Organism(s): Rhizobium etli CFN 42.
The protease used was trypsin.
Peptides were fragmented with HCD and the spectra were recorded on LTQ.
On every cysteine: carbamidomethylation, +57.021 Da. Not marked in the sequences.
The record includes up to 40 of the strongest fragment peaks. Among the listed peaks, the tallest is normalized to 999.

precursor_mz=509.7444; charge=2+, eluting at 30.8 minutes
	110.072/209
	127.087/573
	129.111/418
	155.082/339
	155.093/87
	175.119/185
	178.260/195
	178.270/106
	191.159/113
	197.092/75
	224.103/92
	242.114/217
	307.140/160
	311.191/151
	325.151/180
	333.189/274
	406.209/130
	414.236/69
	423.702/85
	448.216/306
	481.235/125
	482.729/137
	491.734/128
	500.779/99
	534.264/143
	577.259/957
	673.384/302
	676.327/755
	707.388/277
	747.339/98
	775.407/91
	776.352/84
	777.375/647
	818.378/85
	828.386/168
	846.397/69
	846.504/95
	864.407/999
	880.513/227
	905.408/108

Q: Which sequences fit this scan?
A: GPSTVEDASR
How sure: 99%
Competing matches: nothing close

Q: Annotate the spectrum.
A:
127.087  a2
155.082  b2
175.119  y1
224.103  b3-H2O
242.114  b3
325.151  b4-H2O
333.189  y3
423.702  y8-H2O²⁺
448.216  y4
481.235  y9²⁺
577.259  y5
676.327  y6
777.375  y7
846.397  y8-H2O
864.407  y8